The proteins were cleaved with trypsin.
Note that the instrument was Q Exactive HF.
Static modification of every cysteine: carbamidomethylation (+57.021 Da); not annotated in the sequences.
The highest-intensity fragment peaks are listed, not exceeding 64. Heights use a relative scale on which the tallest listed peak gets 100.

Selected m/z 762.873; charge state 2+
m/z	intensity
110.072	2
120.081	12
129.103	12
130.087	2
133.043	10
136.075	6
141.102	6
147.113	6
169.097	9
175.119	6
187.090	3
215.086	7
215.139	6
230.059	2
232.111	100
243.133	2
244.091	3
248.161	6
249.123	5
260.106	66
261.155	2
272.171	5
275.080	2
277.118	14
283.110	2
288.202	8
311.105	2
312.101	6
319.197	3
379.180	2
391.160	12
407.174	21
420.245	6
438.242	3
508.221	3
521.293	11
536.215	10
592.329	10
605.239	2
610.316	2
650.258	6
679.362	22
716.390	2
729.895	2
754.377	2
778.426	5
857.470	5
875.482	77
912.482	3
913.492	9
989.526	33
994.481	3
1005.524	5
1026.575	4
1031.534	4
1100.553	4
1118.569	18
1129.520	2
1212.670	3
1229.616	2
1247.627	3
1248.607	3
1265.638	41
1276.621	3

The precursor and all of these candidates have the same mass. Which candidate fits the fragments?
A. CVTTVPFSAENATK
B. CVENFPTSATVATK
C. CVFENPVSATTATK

Option C, CVFENPVSATTATK.

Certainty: firm
Matched peaks: 120.081 (imm F), 129.103 (y1-H2O), 130.087 (y1-NH3), 133.043 (a1), 147.113 (y1), 232.111 (a2), 244.091 (internal-EN), 248.161 (y2), 249.123 (internal-FE-CO), 260.106 (b2), 277.118 (internal-FE), 319.197 (y3), 379.180 (a3), 391.160 (internal-FEN), 407.174 (b3), 420.245 (y4), 438.242 (y9(2+)), 508.221 (a4), 521.293 (y5), 536.215 (b4), 592.329 (y6), 650.258 (b5), 679.362 (y7), 778.426 (y8), 857.470 (y9-H2O), 875.482 (y9), 989.526 (y10), 1100.553 (y11-H2O), 1118.569 (y11), 1247.627 (y12-H2O), 1248.607 (y12-NH3), 1265.638 (y12)